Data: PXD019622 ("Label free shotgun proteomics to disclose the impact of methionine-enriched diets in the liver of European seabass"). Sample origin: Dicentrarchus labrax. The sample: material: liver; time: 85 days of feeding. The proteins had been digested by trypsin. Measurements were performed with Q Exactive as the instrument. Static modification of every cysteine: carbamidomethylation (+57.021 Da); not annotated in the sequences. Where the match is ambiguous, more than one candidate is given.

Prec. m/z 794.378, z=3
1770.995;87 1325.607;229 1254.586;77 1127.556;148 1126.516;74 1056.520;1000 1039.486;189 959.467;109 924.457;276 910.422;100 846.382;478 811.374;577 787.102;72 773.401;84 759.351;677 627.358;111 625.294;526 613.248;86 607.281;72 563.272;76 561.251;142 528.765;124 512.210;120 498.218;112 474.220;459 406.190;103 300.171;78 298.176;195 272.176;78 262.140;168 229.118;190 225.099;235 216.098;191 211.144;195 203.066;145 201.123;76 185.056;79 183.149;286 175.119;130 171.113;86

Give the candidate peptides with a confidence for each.
SHGTELWLDSQAPLSPTSPDDK
Certainty: confident, 99%

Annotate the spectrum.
{"183.149": "internal-PL-CO", "185.056": "internal-DS-H2O", "201.123": "internal-LS", "203.066": "internal-DS", "211.144": "internal-PL", "216.098": "internal-SQ", "225.099": "b2", "229.118": "internal-LD", "262.140": "y2", "272.176": "internal-LW-CO", "298.176": "internal-PLS", "300.171": "internal-LW", "406.190": "b7++", "474.220": "y4", "498.218": "internal-PTSPD", "512.210": "b5", "528.765": "y10++", "561.251": "y5", "607.281": "b6-H2O", "613.248": "internal-PTSPDD", "625.294": "b6", "759.351": "y7", "811.374": "b7", "846.382": "y8", "924.457": "b8", "959.467": "y9", "1039.486": "b9", "1056.520": "y10", "1126.516": "b10", "1127.556": "y11", "1254.586": "b11", "1325.607": "b12"}

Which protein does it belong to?
ADP-ribosylation factor GTPase-activating protein 3 (arfgap3, A0A8C4IXA8), residues 127 to 148.